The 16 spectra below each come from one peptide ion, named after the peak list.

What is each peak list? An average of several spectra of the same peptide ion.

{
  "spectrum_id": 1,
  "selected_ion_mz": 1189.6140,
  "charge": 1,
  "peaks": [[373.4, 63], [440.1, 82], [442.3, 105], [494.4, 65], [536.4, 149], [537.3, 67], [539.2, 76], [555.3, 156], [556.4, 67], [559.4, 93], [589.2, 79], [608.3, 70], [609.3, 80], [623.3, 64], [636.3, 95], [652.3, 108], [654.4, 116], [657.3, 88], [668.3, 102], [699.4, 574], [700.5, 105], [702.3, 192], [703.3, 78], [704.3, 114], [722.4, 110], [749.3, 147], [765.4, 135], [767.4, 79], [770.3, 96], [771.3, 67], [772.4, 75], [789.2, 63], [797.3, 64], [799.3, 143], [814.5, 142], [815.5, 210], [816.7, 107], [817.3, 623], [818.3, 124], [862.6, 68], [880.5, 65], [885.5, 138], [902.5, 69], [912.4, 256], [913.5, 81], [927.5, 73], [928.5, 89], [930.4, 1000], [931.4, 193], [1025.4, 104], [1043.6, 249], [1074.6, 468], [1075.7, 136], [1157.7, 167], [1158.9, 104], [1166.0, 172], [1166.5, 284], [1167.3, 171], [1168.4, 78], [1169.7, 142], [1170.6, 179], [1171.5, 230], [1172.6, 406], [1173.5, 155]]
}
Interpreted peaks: {"y4+": 536.4, "y4+ isotope": 537.3, "b5-H2O+": 636.3, "b5+": 654.4, "y5+": 699.4, "y5+ isotope": 700.5, "b6-H2O+": 799.3, "y6+": 814.5, "b6+": 817.3, "b6+ isotope": 818.3, "b7-H2O+": 912.4, "b7-H2O+ isotope": 913.5, "y7+": 927.5, "b7+": 930.4, "b7+ isotope": 931.4, "b8+": 1043.6, "y8+": 1074.6, "y8+ isotope": 1075.7, "prec-NH3+": 1172.6}
Peptide candidates:
1. DFIDYYLIK (0.99)
Taxon: Rattus norvegicus

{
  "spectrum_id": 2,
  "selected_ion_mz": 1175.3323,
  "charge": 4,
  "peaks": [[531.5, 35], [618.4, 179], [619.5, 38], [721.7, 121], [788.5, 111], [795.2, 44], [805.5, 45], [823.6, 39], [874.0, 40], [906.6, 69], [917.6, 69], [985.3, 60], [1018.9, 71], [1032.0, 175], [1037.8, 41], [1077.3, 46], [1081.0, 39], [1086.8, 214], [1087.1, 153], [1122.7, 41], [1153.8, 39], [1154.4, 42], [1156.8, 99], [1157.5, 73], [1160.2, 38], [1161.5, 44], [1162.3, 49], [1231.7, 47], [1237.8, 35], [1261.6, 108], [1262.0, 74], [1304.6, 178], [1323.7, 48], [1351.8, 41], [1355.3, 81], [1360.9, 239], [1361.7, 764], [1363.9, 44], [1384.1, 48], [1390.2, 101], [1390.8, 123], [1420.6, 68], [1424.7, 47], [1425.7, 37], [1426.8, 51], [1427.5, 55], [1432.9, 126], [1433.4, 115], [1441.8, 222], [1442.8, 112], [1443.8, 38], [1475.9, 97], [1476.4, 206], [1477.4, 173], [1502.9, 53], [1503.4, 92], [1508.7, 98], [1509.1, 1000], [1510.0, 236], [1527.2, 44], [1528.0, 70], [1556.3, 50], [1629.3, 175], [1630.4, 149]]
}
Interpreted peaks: {"y4+": 531.5, "y5+": 618.4, "y5+ isotope": 619.5, "y7+": 788.5, "y15++": 823.6, "y16++": 874.0, "b7+": 906.6, "y8+": 917.6, "b28+++": 1086.8, "b30+++": 1156.8, "y11+": 1231.7, "b33+++": 1261.6, "b34+++": 1304.6, "b23++": 1363.9, "b37+++": 1390.2, "y13-NH3+": 1424.7, "y13-NH3+ isotope": 1425.7, "b38+++": 1432.9, "y13+": 1441.8, "y13+ isotope": 1442.8, "b39+++": 1475.9, "b40+++": 1509.1, "b28++": 1629.3}
Peptide candidates:
1. DHPFFYVPEIVDELC[+57.0215]SPHVLTTELITGFPLDQAEGLSQEVR (0.98)
Taxon: Rattus norvegicus

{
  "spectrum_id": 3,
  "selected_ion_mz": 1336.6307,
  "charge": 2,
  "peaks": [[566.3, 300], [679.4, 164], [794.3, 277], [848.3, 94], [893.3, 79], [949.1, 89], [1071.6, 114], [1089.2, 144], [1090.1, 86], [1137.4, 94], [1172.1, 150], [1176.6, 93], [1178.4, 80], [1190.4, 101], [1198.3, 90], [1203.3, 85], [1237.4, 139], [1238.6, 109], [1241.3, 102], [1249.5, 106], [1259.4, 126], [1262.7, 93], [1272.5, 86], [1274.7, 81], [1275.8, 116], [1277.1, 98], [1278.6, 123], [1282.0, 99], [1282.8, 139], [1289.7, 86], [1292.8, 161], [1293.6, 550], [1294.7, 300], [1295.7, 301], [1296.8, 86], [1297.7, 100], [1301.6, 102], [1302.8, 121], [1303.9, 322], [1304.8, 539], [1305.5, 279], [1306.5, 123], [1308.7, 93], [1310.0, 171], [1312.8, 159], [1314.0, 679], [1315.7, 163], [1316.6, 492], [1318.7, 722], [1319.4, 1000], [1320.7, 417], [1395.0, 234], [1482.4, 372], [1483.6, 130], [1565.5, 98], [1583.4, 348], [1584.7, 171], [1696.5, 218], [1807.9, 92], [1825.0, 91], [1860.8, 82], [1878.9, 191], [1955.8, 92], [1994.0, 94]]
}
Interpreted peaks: {"y5+": 566.3, "y6+": 679.4, "y7+": 794.3, "b8+": 848.3, "y8+": 893.3, "b10-H2O+": 1071.6, "b11+": 1190.4, "y11+": 1237.4, "y11+ isotope": 1238.6, "b13-H2O+": 1316.6, "y14+": 1482.4, "y14+ isotope": 1483.6, "y15+": 1583.4, "y16+": 1696.5, "y17+": 1825.0, "b18-H2O+": 1860.8, "b18+": 1878.9, "y18+": 1955.8, "b19+": 1994.0}
Peptide candidates:
1. GLASLFQMQLTSGTTNEVDISGDC[+57.0215]K (0.90)
Taxon: Rattus norvegicus

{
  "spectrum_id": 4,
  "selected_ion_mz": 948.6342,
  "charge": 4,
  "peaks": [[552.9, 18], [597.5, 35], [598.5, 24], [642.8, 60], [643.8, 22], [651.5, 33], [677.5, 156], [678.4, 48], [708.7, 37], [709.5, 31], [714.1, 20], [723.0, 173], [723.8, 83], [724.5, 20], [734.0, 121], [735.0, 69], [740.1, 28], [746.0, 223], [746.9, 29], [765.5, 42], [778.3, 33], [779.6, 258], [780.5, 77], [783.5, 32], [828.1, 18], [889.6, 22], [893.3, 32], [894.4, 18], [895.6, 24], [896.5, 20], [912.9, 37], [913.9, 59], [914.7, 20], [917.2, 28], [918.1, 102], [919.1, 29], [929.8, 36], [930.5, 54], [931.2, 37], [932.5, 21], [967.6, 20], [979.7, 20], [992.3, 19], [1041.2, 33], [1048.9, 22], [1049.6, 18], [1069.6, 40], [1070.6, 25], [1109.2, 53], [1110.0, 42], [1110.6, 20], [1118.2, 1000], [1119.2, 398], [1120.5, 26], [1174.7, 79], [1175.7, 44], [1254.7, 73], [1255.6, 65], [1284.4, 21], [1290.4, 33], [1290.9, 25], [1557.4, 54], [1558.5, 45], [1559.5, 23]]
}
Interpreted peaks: {"b13++": 723.0, "y20+++": 746.0, "y6+": 778.3, "b14++": 779.6, "y7+": 893.3, "y7+ isotope": 894.4, "y16++": 918.1, "y17++": 967.6, "y18++": 1041.2, "y19++": 1069.6, "y20++": 1118.2, "y21++": 1174.7, "y22++": 1254.7, "b12+": 1284.4}
Peptide candidates:
1. C[+39.9949]IHHGGSSFSC[+57.0215]AC[+57.0215]LPGFVGTGHQC[+57.0215]SDVDEC[+57.0215]AENR (0.99)
Taxon: Rattus norvegicus

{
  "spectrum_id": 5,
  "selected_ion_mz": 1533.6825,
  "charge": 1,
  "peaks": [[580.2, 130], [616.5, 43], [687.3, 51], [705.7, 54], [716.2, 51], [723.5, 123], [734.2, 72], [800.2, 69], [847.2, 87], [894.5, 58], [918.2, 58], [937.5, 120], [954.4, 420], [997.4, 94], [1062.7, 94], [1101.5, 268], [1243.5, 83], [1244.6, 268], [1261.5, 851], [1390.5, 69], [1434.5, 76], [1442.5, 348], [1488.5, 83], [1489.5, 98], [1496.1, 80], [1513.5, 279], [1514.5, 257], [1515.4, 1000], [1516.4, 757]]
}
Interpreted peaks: {"y7+": 687.3, "b7+": 847.2, "b8+": 918.2, "y10+": 954.4, "y11+": 1101.5, "y12-H2O+": 1243.5, "y12+": 1261.5, "y13+": 1390.5, "prec-H2O+": 1515.4}
Peptide candidates:
1. C[+39.9949]EC[+57.0215]FPGLAVGLDGR (0.99)

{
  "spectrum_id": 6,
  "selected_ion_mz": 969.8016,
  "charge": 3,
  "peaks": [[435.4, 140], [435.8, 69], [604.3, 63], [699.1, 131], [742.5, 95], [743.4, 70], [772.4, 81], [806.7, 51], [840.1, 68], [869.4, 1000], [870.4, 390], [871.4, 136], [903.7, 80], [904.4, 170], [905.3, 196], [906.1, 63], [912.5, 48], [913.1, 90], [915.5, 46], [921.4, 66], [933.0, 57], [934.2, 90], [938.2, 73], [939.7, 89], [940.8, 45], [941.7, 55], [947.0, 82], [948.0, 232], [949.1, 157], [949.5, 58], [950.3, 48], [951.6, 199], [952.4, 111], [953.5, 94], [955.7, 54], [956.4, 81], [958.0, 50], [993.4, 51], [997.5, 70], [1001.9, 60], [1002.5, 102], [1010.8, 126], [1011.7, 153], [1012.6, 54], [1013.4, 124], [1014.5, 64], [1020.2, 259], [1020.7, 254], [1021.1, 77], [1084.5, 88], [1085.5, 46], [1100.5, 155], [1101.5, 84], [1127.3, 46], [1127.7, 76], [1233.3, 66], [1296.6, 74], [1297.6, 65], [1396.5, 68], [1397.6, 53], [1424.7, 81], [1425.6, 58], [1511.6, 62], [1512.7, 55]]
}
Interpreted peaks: {"y8++": 435.4, "y5+": 604.3, "y13++": 699.1, "y14++": 742.5, "y7+": 772.4, "y15++": 806.7, "y8+": 869.4, "y8+ isotope": 870.4, "y17++": 904.4, "b18++": 912.5, "b19-H2O++": 947.0, "y18++": 948.0, "b19++": 956.4, "y9+": 997.5, "b10+": 1013.4, "b10+ isotope": 1014.5, "b20++": 1020.2, "y10+": 1084.5, "y10+ isotope": 1085.5, "b11+": 1100.5, "b11+ isotope": 1101.5, "y22++": 1127.3, "y24++": 1233.3, "b13+": 1296.6, "b13+ isotope": 1297.6, "y13+": 1396.5, "y13+ isotope": 1397.6, "b14+": 1424.7, "b14+ isotope": 1425.6, "b15+": 1511.6, "b15+ isotope": 1512.7}
Peptide candidates:
1. AKDQPDGTSLSPVQSPSQSQPPAAC[+57.0215]TPR (0.90)
Taxon: Rattus norvegicus

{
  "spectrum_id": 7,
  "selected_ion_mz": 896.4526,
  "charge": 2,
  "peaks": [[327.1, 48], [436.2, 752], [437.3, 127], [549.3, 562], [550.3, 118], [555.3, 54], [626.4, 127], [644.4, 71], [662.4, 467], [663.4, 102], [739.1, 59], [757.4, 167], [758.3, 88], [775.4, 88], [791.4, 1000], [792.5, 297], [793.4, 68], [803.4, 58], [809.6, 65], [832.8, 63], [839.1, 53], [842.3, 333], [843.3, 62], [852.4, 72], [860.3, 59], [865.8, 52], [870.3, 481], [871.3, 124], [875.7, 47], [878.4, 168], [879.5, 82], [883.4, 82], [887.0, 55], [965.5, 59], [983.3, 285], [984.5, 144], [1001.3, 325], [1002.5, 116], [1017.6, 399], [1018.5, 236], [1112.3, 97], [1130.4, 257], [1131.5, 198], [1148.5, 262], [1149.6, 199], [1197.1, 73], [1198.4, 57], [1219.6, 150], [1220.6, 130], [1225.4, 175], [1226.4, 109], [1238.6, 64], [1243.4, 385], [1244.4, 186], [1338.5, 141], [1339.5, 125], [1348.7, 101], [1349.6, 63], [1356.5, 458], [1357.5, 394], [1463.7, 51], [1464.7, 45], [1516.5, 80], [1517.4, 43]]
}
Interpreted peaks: {"y3+": 436.2, "y3+ isotope": 437.3, "y4+": 549.3, "y4+ isotope": 550.3, "b6-H2O+": 555.3, "b7-H2O+": 626.4, "y5+": 662.4, "y5+ isotope": 663.4, "b8-H2O+": 757.4, "b8-H2O+ isotope": 758.3, "b8+": 775.4, "y6+": 791.4, "y6+ isotope": 792.5, "a9+": 860.3, "b9-H2O+": 870.3, "b9-H2O+ isotope": 871.3, "b10-H2O+": 983.3, "b10+": 1001.3, "y8+": 1017.6, "y8+ isotope": 1018.5, "b11+": 1130.4, "b11+ isotope": 1131.5, "y9+": 1148.5, "y9+ isotope": 1149.6, "y10+": 1219.6, "y10+ isotope": 1220.6, "b12+": 1243.4, "b12+ isotope": 1244.4, "b13-H2O+": 1338.5, "b13-H2O+ isotope": 1339.5, "y11+": 1348.7, "y11+ isotope": 1349.6, "b13+": 1356.5, "b13+ isotope": 1357.5, "y12+": 1463.7, "y12+ isotope": 1464.7, "b14+": 1516.5, "b14+ isotope": 1517.4}
Peptide candidates:
1. GLGTDEAMLIEILC[+57.0215]TR (0.99)

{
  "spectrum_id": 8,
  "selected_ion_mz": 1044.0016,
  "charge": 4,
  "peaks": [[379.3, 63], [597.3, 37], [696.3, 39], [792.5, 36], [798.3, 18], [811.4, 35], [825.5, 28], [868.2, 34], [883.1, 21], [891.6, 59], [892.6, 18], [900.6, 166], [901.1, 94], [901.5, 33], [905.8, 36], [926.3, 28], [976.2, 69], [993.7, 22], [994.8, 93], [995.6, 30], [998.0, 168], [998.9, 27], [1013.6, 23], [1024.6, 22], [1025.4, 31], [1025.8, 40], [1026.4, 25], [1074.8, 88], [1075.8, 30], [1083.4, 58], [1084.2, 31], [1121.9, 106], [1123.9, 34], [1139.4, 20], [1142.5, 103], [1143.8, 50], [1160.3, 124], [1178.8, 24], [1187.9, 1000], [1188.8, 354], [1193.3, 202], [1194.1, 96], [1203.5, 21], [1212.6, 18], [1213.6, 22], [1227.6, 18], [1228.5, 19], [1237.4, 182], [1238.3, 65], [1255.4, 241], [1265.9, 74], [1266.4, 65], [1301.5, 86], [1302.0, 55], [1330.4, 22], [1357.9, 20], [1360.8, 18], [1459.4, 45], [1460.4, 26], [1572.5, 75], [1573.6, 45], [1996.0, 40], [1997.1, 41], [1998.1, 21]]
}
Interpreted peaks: {"y3+": 379.3, "b5+": 597.3, "b6+": 696.3, "b7+": 811.4, "b15++": 900.6, "b8+": 926.3, "y18++": 994.8, "b17++": 1013.6, "y19++": 1074.8, "y28+++": 1083.4, "y29+++": 1121.9, "y20++": 1139.4, "y30+++": 1160.3, "y21-H2O++": 1178.8, "y21++": 1187.9, "y31+++": 1193.3, "y22++": 1237.4, "y32+++": 1255.4, "y23++": 1301.5, "b11+": 1330.4, "y24++": 1357.9, "y12+": 1360.8, "b12+": 1459.4, "b12+ isotope": 1460.4, "b13+": 1572.5, "b13+ isotope": 1573.6}
Peptide candidates:
1. GESHWVDDDC[+57.0215]EEIKVPEC[+57.0215]PAGFVRPPLIIFSVDGFR (0.90)
Taxon: Rattus norvegicus

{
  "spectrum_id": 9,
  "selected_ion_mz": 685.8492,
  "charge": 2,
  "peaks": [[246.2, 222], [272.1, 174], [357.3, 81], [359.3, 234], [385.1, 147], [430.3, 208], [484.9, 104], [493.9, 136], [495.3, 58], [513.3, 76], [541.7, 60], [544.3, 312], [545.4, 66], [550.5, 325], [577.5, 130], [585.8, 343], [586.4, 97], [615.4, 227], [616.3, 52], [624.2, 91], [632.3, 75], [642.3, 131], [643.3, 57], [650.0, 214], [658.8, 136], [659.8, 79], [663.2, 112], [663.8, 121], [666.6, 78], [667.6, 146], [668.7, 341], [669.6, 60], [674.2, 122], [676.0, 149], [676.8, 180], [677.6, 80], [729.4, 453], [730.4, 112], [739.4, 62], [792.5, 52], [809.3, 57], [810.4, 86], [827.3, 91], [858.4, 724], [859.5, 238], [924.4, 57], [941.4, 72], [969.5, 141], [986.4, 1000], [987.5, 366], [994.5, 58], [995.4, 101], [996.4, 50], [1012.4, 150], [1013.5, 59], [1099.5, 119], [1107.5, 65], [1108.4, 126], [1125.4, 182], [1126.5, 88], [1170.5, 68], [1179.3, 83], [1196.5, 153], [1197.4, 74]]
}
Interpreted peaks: {"y2+": 246.2, "b3+": 272.1, "b4+": 359.3, "y4-NH3+": 385.1, "b6-H2O+": 495.3, "y11++": 550.5, "b7-H2O+": 624.2, "b7+": 642.3, "b7+ isotope": 643.3, "prec-H2O++": 676.8, "y7+": 729.4, "y7+ isotope": 730.4, "y8+": 858.4, "y8+ isotope": 859.5, "a10+": 941.4, "b10+": 969.5, "y10-H2O+": 994.5, "y10-NH3+": 995.4, "y10-NH3+ isotope": 996.4, "y10+": 1012.4, "y10+ isotope": 1013.5, "y11+": 1099.5, "b12-H2O+": 1107.5, "b12+": 1125.4, "b12+ isotope": 1126.5, "b13+": 1196.5, "b13+ isotope": 1197.4}
Peptide candidates:
1. GLTSPGETPEVGAR (0.90)
2. GLTSPGEPTEVGAR (0.10)
These differ by one swap of neighbours.

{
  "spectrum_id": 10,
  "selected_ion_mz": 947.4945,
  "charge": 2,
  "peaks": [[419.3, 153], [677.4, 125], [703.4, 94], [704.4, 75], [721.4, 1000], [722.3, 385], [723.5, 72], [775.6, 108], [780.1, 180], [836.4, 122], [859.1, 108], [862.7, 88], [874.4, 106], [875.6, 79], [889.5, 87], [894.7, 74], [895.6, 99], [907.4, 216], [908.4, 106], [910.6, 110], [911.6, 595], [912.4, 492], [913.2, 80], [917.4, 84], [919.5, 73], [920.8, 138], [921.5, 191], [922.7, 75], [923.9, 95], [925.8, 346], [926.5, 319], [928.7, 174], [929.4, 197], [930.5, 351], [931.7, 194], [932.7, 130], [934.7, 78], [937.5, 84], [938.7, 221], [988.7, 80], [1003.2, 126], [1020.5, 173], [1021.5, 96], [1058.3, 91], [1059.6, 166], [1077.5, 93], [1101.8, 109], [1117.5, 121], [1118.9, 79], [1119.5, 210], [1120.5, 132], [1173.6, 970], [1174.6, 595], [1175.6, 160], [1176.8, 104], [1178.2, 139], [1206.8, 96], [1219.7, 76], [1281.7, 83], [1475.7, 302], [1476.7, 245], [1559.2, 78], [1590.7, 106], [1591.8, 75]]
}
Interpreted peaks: {"b3+": 419.3, "y7-H2O+": 703.4, "y7+": 721.4, "y7+ isotope": 722.3, "y8+": 836.4, "b7+": 874.4, "y9+": 907.4, "y9+ isotope": 908.4, "prec-H2O++": 938.7, "y10+": 1020.5, "y10+ isotope": 1021.5, "y11+": 1119.5, "y11+ isotope": 1120.5, "b10+": 1173.6, "b10+ isotope": 1174.6, "y14+": 1475.7, "y14+ isotope": 1476.7, "y15+": 1590.7, "y15+ isotope": 1591.8}
Peptide candidates:
1. FRDWAVVLADTTVTSGR (0.90)
Taxon: Rattus norvegicus

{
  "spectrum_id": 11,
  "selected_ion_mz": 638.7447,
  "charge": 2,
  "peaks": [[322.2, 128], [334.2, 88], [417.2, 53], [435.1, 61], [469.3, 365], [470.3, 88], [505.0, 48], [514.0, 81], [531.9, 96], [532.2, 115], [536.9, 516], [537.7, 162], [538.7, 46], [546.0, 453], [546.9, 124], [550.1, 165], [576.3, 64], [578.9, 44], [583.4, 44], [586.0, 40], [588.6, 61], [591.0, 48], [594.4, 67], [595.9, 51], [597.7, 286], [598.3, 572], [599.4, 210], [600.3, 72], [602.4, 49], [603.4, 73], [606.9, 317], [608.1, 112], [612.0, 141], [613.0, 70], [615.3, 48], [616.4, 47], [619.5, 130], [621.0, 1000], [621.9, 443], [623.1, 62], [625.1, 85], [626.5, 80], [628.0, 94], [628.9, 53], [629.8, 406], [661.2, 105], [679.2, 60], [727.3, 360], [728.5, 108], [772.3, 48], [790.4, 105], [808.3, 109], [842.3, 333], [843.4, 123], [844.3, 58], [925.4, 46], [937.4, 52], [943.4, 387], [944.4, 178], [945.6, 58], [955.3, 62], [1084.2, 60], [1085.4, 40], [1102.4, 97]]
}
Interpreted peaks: {"y2+": 322.2, "b3+": 334.2, "b4-H2O+": 417.2, "b4+": 435.1, "y3+": 469.3, "y3+ isotope": 470.3, "b5-H2O+": 532.2, "y8++": 546.0, "b5+": 550.1, "y4+": 598.3, "y4+ isotope": 599.4, "y9++": 603.4, "prec-H2O++": 629.8, "b6-H2O+": 661.2, "b6+": 679.2, "y5+": 727.3, "b7+": 808.3, "y6+": 842.3, "y6+ isotope": 843.4, "y7-H2O+": 925.4, "b8-H2O+": 937.4, "y7+": 943.4, "y7+ isotope": 944.4, "b8+": 955.3, "b9+": 1102.4}
Peptide candidates:
1. ADM[+15.9949]TDEEFM[+15.9949]R (0.99)
Taxon: Rattus norvegicus

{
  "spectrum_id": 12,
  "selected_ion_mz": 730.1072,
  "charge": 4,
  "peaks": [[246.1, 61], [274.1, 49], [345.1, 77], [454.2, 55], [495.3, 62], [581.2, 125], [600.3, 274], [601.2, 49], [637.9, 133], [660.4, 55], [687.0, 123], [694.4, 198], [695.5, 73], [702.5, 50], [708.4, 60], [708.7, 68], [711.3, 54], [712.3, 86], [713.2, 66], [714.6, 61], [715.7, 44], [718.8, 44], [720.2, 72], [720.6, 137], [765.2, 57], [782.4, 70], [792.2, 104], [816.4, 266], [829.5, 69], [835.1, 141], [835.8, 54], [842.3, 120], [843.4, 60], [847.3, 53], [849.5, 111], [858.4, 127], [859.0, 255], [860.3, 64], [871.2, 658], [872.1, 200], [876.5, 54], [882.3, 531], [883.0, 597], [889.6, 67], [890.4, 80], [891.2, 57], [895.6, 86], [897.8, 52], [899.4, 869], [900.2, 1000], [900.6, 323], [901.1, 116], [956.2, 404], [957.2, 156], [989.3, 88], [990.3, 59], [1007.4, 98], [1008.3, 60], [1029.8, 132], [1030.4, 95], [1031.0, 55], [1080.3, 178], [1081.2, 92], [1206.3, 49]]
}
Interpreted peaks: {"a2+": 246.1, "b2+": 274.1, "y8++": 454.2, "y16+++": 581.2, "y17+++": 600.3, "y18+++ or b12++": 637.9, "b6+": 660.4, "y20+++": 720.6, "y14++": 765.2, "y23+++": 835.1, "b8-H2O+": 842.3, "b8-H2O+ isotope": 843.4, "b8+": 860.3, "y16++": 871.2, "y25+++": 882.3, "b25+++": 895.6, "y17++": 899.4, "y18++": 956.2, "b9-H2O+": 989.3, "b9-H2O+ isotope": 990.3, "b9+": 1007.4, "b9+ isotope": 1008.3, "y19++": 1029.8, "y20++": 1080.3}
Peptide candidates:
1. C[+57.0215]LAAEDVTFIGPDTHAIQAMGDKIESK (0.99)
Taxon: Rattus norvegicus

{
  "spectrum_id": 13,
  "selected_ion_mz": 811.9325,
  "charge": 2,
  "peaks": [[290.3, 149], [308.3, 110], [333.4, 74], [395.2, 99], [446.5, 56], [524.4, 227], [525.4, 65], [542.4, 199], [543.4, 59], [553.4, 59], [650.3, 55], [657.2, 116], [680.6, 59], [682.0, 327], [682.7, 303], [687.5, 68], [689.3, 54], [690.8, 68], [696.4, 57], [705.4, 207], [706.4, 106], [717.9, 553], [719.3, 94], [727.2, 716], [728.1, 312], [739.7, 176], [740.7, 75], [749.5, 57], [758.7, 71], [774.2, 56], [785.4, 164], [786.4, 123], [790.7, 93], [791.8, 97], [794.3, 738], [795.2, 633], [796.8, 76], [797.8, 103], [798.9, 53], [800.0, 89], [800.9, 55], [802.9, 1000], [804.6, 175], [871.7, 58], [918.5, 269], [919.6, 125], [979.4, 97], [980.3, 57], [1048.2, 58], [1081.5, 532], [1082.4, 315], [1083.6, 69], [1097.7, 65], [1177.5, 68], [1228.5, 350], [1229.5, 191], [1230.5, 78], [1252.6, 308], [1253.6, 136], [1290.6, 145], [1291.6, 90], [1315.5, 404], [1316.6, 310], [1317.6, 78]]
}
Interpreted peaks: {"b3-H2O+": 290.3, "b3+": 308.3, "y3+": 333.4, "b4+": 395.2, "y4+": 446.5, "b5-H2O+": 524.4, "b5-H2O+ isotope": 525.4, "b5+ or y5-NH3+": 542.4, "b6+": 705.4, "y12++": 727.2, "y7-H2O+": 785.4, "prec-H2O++": 802.9, "y8+": 918.5, "y8+ isotope": 919.6, "y9+": 1081.5, "y9+ isotope": 1082.4, "b10+": 1177.5, "y10+": 1228.5, "y10+ isotope": 1229.5, "b11+": 1290.6, "b11+ isotope": 1291.6, "y11+": 1315.5, "y11+ isotope": 1316.6}
Peptide candidates:
1. GLHSFYDPFLLSVK (0.99)

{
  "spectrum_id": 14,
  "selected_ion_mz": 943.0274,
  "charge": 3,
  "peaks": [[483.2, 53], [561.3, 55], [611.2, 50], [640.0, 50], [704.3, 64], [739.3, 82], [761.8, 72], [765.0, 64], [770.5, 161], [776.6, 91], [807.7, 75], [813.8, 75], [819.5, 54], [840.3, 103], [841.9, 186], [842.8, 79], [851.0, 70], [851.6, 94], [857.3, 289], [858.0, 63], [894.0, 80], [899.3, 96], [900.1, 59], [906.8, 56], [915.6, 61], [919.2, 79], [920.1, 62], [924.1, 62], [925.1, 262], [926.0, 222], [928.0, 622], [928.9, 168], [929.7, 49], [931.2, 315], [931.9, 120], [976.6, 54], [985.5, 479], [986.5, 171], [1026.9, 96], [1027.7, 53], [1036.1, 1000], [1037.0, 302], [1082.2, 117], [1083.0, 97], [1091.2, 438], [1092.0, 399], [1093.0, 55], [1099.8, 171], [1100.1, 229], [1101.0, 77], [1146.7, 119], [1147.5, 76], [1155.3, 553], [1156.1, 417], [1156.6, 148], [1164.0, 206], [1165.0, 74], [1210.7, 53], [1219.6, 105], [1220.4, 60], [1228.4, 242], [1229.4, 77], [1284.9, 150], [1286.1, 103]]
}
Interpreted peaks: {"b4-H2O+": 483.2, "y5+": 561.3, "b5-H2O+": 611.2, "y11++": 640.0, "y12++": 704.3, "b6-H2O+": 739.3, "y13++": 761.8, "y20+++": 776.6, "b7-H2O+ or b14++": 840.3, "y14++": 841.9, "y22+++": 857.3, "y15++": 899.3, "y16++": 928.0, "y17++": 985.5, "y18-H2O++": 1026.9, "y18++": 1036.1, "y19++": 1100.1, "y20++": 1164.0, "y21-H2O++": 1219.6, "y21++": 1228.4, "y22++": 1284.9}
Peptide candidates:
1. EELEQQTDGDC[+57.0215]DEEDDDKDGEMPK (0.99)

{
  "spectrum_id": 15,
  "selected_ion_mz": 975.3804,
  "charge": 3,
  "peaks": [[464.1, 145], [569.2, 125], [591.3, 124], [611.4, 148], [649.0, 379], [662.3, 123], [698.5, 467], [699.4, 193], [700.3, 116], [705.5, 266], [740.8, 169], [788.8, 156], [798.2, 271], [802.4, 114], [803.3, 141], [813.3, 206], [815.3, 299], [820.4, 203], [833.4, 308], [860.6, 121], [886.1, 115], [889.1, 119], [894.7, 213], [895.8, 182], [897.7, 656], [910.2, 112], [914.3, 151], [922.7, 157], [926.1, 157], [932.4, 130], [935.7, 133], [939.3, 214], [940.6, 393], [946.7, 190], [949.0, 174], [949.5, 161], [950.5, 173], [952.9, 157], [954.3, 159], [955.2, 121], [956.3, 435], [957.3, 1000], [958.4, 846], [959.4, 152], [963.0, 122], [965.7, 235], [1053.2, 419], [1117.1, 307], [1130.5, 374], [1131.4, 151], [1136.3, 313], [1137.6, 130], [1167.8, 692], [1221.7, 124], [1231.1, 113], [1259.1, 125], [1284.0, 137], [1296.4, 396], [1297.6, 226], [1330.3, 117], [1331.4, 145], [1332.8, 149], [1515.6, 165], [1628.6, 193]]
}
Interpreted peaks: {"y3+": 464.1, "b5+": 591.3, "y4+": 611.4, "y9++": 649.0, "y5+": 698.5, "y5+ isotope": 699.4, "y10++": 705.5, "y11++": 740.8, "y12++": 798.2, "b7-NH3+": 803.3, "y6+": 813.3, "b14++": 815.3, "b7+": 820.4, "y13++": 833.4, "b15-H2O++": 886.1, "b15++": 894.7, "y14++": 897.7, "y7-NH3+": 956.3, "y16++": 1053.2, "y17++": 1117.1, "b9+": 1130.5, "b9+ isotope": 1131.4, "y8+": 1136.3, "y18++": 1167.8, "b20++": 1231.1, "y9+": 1296.4, "y9+ isotope": 1297.6, "b13+": 1515.6, "b14+": 1628.6}
Peptide candidates:
1. DDTC[+57.0215]VTQFYEANALC[+57.0215]YC[+57.0215]DSFC[+57.0215]ER (0.99)

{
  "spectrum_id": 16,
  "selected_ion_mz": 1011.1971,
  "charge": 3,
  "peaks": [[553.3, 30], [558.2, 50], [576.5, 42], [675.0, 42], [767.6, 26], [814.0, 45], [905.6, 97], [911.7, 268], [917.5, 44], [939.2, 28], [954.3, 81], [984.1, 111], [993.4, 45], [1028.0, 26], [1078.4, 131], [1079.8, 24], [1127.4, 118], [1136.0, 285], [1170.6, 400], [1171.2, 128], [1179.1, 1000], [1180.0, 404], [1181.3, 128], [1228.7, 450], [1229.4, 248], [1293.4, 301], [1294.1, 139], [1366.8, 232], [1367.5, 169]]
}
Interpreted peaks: {"y4+": 553.3, "b5-H2O+": 558.2, "b5+": 576.5, "y6+": 767.6, "y25-H2O+++": 905.6, "y25+++": 911.7, "y18++": 954.3, "y19++": 1028.0, "y20++": 1078.4, "y21++": 1136.0, "y22-NH3++ or y22-H2O++": 1170.6, "y22++": 1179.1, "y23++": 1228.7, "y24++": 1293.4, "y25++": 1366.8}
Peptide candidates:
1. EAVFEVSDTM[+15.9949]TAVLQVATGVISTLQIHR (0.90)
Taxon: Rattus norvegicus

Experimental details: Derived from Rattus norvegicus. Ions fragmented via CID. Fragments were measured at unit resolution, so match them within 0.5 m/z.